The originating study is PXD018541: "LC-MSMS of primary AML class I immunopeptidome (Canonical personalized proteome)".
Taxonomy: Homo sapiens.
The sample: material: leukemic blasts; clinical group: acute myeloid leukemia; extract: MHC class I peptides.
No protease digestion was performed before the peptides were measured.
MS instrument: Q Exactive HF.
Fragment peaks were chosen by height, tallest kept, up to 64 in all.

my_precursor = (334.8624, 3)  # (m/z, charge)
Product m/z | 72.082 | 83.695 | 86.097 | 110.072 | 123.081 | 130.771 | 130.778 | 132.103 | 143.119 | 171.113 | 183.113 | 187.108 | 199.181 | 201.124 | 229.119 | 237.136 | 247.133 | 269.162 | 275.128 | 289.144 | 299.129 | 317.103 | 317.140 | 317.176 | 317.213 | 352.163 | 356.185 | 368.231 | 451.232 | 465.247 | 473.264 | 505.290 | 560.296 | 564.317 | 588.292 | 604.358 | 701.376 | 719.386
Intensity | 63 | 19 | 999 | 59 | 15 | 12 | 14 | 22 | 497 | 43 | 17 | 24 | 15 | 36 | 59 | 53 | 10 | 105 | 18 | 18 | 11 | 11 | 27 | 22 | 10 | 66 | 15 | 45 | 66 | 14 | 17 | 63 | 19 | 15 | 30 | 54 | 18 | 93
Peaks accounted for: y1 at 132.103, y2 at 269.162, y3 at 368.231, y4 at 505.290, y5 at 604.358, y6 at 719.386, b2 at 171.113, y6-H2O at 701.376, a2 at 143.119, int ID-CO at 201.124, int ID at 229.119, int VH at 237.136, int DVH at 352.163, int DVHV at 451.232, int IDVH at 465.247, int VHVH at 473.264, imm V at 72.082, imm L/I at 86.097, imm H at 110.072
Candidate: GLIDVHVHL [99%]
Modified residues: none
Formula: C46H75N13O12
Theoretical neutral mass: 1001.5658 Da
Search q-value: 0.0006
Taxon: Homo sapiens
Observed mass: 1001.565 Da
Residues whose order the peaks leave open: G1-L2